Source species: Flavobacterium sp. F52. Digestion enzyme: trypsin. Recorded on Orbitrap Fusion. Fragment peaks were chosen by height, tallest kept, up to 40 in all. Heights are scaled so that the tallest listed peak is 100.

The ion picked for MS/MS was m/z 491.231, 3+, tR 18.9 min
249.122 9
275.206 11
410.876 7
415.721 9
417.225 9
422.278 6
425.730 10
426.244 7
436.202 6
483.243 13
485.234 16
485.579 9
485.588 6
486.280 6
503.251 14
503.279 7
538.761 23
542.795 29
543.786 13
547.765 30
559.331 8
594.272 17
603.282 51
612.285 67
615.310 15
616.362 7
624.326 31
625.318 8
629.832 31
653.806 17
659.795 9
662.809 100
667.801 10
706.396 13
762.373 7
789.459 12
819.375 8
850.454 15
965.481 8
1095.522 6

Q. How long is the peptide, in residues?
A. It contains 12 residues.

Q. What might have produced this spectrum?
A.
- FTEEDGSFHFKK (prob. 99%)

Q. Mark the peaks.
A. 249.122 = b2 | 275.206 = y2 | 422.278 = y3 | 425.730 = y7 2+ | 483.243 = y8 2+ | 538.761 = y9-H2O 2+ | 547.765 = y9 2+ | 559.331 = y4 | 603.282 = y10-H2O 2+ | 612.285 = y10 2+ | 653.806 = y11-H2O 2+ | 662.809 = y11 2+ | 706.396 = y5 | 850.454 = y7 | 965.481 = y8

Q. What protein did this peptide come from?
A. DNA-binding protein (BB050_00445, A0AAC9CWY9, Flavobacterium anhuiense), residues 51 to 62 (other genes whose proteins hold it: 1).